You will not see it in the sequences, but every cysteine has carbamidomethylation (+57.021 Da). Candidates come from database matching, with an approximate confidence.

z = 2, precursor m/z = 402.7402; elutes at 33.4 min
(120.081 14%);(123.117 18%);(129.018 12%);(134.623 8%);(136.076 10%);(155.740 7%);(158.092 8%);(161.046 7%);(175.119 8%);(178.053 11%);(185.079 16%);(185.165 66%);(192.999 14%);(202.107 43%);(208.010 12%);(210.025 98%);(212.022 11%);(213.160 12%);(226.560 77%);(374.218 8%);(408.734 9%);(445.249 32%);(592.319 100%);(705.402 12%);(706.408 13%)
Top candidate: VLFAQAR
Confidence in the match: 99%
Not ruled out: nothing close
Modifications: none
Calculated monoisotopic mass: 803.4654 Da
Precursor error: +0.6 ppm
Matched intensity: 42%
Bonds covered: 5 of 6
Measured neutral mass: 803.466 Da
Assigned peaks: y1 175.119; y3 374.218; y4 445.249; y5 592.319; y6 705.402; b2 213.160; y1-NH3 158.092; a2 185.165; immonium F 120.081

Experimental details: Recorded for this sample: organism: Fervidobacterium sp; strain: DSM 21710; genome: CP126500. The proteins underwent trypsin digestion. The instrument in this experiment was Orbitrap Exploris 480.